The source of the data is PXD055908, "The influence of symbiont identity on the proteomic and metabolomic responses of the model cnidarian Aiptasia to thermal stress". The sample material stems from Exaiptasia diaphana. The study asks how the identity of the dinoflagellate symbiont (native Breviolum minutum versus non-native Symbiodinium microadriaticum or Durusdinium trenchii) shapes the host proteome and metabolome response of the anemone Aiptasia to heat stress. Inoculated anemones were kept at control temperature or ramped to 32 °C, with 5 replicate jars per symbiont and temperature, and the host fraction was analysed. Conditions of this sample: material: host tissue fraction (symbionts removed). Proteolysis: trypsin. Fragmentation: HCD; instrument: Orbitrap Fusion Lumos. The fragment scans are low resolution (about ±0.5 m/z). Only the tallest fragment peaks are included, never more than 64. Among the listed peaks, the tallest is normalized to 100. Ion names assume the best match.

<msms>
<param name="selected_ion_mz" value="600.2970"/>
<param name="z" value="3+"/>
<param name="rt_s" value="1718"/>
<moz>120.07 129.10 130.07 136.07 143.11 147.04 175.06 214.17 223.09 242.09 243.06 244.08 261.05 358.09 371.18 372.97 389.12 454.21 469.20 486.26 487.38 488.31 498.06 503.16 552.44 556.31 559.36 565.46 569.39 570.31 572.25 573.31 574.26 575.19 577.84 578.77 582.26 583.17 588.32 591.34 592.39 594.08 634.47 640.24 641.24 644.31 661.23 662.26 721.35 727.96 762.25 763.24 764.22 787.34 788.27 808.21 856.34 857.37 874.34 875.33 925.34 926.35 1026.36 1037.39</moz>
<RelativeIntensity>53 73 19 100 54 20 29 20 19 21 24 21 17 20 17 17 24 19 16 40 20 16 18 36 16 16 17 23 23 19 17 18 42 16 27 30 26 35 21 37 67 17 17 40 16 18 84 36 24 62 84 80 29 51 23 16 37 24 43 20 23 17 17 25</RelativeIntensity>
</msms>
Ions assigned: 136.07 (Y immonium), 762.25 (y7), 661.23 (y6), 129.10 (y1-18), 120.07 (F immonium), 787.34 (b8), 874.34 (b9), 574.26 (y5), 640.24 (b7), 486.26 (b5), 856.34 (b9-18), 662.26 (y6 isotope), 503.16 (y4), 583.17 (b6), 1037.39 (b10), 243.06 (y2-18), 857.37 (b9-18 isotope), 389.12 (y3), 925.34 (y8), 788.27 (b8 isotope), 147.04 (y1), 875.33 (b9 isotope), 261.05 (y2), 926.35 (y8 isotope), 575.19 (y5 isotope), 641.24 (b7 isotope)
Rank 1: KTGQAPGFSYTSANQNK (99%)
Formula: C77H119N23O27
Theoretical neutral mass: 1797.8646 Da
Explained intensity: 51%
Bond coverage: 12 of 16
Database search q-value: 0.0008
Precursor neutral mass: 1797.869 Da
Residues the ladder does not order: K1-A5